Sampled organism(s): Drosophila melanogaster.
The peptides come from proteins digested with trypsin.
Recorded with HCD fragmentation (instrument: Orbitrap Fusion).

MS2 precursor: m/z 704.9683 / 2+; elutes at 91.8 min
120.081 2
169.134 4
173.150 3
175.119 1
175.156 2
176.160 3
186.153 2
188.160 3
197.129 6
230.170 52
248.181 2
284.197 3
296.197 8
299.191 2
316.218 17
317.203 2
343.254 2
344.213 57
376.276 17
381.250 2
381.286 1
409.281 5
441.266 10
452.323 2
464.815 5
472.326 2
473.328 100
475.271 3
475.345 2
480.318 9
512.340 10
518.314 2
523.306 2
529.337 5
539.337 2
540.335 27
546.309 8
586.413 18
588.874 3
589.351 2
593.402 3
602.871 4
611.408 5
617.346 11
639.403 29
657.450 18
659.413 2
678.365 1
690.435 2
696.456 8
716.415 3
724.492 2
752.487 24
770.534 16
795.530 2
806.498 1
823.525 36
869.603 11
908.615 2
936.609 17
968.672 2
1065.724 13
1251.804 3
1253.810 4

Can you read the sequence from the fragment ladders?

Precursor m/z 704.9683, charge 2+, neutral mass 1407.922 Da.

The y-ion series, read from the C-terminus, with a start of 19.018 (water plus a proton):
y1 376.276: +357.258 = K(+229.16)
y2 473.328: +97.052 = P
y3 586.413: +113.085 = L/I
y4 657.450: +71.037 = A
y5 770.534: +113.084 = L/I
y6 869.603: +99.069 = V
y7 968.672: +99.069 = V
y8 1065.724: +97.052 = P
Intact peptide (MH+) less the final y ion: 343.21 = N with the terminal +229.16

b series, N-terminal end first, starting from the mass of a proton (1.007):
b1 344.213: +343.206 = N with the terminal +229.16
b2 441.266: +97.053 = P
b3 540.335: +99.069 = V
b4 639.403: +99.068 = V
b5 752.487: +113.084 = L/I
b6 823.525: +71.038 = A
b7 936.609: +113.084 = L/I
Beyond the last b ion, up to the whole peptide (MH+, less water): 454.31 = a gap that fits K(+229.16) + P (order open)

Result: [+229.1629]-NPVVLALPK[+229.1629], 1407.922 Da (calculated). The masses do not tell L from I, so that choice is not read from the ladders.

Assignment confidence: 99%
Labelled peaks:
473.328,y2
344.213,b1
230.170,intact tag
823.525,b6
639.403,b4
540.335,b3
752.487,b5
657.450,y4
586.413,y3
376.276,y1
316.218,a1
936.609,b7
770.534,y5
1065.724,y8
869.603,y6
512.340,a3
441.266,b2
480.318,int. PVVLA
296.197,int. PVV
696.456,precursor-NH3 2+
197.129,int. PV
611.408,a4
409.281,int. PVVL
169.134,int. PV-CO
593.402,int. PVVLAL
284.197,int. VLA
724.492,a5
908.615,a7
523.306,b3-NH3
795.530,a6
968.672,y7
806.498,b6-NH3